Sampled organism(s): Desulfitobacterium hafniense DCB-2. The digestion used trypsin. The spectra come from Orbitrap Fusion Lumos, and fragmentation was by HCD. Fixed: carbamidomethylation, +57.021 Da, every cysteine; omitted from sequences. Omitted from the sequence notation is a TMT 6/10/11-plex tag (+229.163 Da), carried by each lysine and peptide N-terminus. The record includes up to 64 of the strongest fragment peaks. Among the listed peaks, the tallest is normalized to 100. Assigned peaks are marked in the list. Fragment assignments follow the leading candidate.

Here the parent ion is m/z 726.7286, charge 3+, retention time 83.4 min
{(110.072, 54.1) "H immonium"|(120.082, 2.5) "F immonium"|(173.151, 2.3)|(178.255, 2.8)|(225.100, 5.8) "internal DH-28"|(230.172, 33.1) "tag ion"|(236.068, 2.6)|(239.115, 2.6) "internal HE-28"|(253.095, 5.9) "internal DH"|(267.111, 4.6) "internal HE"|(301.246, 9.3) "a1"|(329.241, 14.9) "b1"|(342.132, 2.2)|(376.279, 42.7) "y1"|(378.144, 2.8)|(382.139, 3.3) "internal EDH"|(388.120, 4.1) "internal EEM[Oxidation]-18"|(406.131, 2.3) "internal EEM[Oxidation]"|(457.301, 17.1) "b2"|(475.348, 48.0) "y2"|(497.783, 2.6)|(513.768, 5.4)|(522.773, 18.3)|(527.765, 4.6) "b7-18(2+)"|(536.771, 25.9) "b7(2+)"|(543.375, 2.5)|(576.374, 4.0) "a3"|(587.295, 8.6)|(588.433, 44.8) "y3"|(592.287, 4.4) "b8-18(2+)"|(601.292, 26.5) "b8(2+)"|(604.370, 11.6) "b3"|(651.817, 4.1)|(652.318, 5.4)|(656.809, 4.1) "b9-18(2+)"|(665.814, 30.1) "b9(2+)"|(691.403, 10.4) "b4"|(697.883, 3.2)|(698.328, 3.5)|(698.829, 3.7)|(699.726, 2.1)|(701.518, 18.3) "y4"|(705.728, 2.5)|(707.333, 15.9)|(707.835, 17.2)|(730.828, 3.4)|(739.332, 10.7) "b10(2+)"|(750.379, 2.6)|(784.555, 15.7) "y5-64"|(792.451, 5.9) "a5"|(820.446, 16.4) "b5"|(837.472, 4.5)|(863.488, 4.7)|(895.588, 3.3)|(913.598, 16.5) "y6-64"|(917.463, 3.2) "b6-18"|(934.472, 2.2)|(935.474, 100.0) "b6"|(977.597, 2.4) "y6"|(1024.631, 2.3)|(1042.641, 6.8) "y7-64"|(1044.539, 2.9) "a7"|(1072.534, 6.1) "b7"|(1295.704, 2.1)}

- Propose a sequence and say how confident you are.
  VQFSEDHEEM[Oxidation]IIVK [0.99]

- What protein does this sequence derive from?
  GTP cyclohydrolase 1 (folE, B8FYT0), residues 54 to 67.

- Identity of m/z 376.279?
  m/z 376.279: y1, the last residue (K), charge 1+.